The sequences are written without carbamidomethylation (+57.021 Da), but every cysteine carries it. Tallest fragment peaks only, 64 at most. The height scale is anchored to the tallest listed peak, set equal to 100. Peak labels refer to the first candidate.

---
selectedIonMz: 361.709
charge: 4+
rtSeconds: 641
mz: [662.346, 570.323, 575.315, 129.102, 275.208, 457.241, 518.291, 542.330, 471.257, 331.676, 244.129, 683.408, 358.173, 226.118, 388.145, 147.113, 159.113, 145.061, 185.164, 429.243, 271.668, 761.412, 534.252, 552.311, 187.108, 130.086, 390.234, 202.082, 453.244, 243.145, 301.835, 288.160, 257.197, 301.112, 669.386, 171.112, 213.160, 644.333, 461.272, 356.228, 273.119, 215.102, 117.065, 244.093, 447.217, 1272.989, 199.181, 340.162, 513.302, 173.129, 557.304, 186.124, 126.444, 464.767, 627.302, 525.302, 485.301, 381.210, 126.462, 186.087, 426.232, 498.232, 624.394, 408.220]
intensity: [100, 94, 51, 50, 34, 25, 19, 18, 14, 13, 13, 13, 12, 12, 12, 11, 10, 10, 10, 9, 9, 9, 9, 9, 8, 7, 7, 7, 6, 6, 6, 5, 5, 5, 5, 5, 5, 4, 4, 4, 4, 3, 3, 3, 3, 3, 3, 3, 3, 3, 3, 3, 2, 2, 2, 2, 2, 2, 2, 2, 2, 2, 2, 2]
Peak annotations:
117.065	int(SG-28)
129.102	y1-18
130.086	y1-17
145.061	int(SG)
147.113	y1
171.112	b2
185.164	int(VL-28)
186.087	int(GGA)
186.124	int(GK)
187.108	y3-17(2+)
202.082	int(SGG)
213.160	int(VL)
215.102	int(DV)
243.145	int(GGK)
244.093	int(GAD)
244.129	int(KD)
257.197	y2-18
273.119	int(SGGA)
275.208	y2
288.160	y6(2+)
301.112	int(GGAD)
331.676	y7(2+)
356.228	b4
358.173	int(GGKD)
381.210	y8(2+)
390.234	y3
429.243	y9-17(2+)
453.244	b5-18
461.272	y4
471.257	b5
518.291	y5
542.330	a6
552.311	b6-18
557.304	y6-18
570.323	b6
575.315	y6
644.333	y7-18
662.346	y7
683.408	b7
761.412	y8
Assignment: LGGKDVLVSGGADKK, firm
Modifications: none; Chemical formula: C62H110N18O21; Bond coverage: 12 of 14; Organism: Sordaria macrospora; Measured neutral mass: 1442.807 Da; Stretches of unproven order: L1-G2, G3-K4

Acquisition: Species of origin: Sordaria macrospora. The sample: strain: R19027 (wild type); genotype: wild type; genome: PRJNA391581; material: mycelium; time: 7 days; medium: BMM liquid medium; method: trypsin digestion, pH 8. For digestion, trypsin was used.